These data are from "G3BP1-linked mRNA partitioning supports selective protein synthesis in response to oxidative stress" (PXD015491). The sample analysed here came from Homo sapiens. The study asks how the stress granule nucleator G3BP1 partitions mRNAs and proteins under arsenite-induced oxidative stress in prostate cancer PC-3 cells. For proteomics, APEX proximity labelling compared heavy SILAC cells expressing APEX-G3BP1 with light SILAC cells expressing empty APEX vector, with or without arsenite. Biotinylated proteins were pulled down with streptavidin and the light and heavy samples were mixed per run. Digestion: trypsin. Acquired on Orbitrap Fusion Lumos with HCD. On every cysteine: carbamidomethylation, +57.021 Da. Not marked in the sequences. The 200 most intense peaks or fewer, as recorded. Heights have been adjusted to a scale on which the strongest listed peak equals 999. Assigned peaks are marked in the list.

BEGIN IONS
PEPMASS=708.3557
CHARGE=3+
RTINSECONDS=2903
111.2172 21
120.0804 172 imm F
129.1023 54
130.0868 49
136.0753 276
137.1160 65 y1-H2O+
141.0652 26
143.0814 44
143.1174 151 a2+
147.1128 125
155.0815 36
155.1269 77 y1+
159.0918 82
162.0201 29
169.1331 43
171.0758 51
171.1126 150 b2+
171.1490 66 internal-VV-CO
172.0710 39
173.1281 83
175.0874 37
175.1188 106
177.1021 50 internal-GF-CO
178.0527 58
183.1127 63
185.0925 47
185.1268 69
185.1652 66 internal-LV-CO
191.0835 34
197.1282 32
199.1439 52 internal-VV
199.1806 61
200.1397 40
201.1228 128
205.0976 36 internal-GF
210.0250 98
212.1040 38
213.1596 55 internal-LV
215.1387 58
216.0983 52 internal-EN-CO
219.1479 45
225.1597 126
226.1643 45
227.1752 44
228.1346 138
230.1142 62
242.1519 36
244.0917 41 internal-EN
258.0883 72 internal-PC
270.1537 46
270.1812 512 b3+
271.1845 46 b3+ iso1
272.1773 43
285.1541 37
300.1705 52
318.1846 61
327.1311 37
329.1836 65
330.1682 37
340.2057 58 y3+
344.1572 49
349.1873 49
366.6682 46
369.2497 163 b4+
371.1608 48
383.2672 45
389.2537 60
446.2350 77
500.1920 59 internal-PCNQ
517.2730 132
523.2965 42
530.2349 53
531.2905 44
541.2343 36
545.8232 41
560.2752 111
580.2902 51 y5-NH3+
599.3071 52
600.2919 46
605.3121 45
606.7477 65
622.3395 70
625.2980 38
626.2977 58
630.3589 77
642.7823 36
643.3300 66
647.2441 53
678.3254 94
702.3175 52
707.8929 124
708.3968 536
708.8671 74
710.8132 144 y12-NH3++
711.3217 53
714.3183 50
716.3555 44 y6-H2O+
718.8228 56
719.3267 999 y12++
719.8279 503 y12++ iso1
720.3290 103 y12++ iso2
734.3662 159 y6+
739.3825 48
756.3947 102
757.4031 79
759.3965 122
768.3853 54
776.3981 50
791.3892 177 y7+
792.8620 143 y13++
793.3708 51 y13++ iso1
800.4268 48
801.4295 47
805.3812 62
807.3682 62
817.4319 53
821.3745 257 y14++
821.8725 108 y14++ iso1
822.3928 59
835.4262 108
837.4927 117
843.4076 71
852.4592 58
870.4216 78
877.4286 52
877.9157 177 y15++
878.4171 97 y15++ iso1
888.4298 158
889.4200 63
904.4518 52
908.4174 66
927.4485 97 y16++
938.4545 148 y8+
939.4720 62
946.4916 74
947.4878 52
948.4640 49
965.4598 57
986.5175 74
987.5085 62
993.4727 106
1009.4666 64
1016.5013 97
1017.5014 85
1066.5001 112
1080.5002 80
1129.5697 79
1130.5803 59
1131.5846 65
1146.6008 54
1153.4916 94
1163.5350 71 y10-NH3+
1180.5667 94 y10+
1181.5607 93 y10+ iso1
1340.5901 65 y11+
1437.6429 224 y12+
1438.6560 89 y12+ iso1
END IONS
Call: GLVVLGFPCNQFGHQENAK(+8.01) (99%)
Modified residues: a heavy SILAC label on K19
Formula: C88[13C]6H143N25[15N]2O27S
Matched intensity: 42%
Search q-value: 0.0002
Protein: Glutathione peroxidase 1 (GPX1, P07203)
Protein positions: 70-88
Taxon: Homo sapiens